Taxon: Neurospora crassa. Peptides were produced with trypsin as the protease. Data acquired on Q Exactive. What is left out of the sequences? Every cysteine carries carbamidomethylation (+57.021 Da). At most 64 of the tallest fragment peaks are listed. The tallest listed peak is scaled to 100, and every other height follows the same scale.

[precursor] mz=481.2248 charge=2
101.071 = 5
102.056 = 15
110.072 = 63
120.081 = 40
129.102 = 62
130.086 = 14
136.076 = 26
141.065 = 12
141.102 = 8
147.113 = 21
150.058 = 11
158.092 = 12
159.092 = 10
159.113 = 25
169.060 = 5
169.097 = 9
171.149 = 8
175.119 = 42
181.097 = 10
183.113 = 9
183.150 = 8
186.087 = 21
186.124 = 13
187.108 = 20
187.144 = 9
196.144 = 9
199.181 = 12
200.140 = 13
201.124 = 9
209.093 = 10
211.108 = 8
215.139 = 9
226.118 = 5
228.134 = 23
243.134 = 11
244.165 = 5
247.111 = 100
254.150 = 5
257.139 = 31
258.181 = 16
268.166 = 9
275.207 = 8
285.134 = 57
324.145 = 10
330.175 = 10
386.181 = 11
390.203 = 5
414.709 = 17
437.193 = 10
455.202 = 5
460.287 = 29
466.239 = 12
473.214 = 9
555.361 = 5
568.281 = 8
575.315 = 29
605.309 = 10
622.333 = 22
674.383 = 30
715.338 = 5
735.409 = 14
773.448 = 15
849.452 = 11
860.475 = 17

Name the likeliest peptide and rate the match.
HFTSIEPM
Est. probability: 95%
Not ruled out: none

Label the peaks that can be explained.
y1 = 150.058, y2 = 247.111, b2 = 285.134, b3 = 386.181, b4 = 473.214, b6 = 715.338, b4-H2O = 455.202, b5-H2O = 568.281, a2 = 257.139, imm. E = 102.056, imm. H = 110.072, imm. F = 120.081

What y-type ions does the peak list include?
y1 and y2.

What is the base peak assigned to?
Identity of m/z 247.111: y2 - the last 2 residues (PM), charge 1+.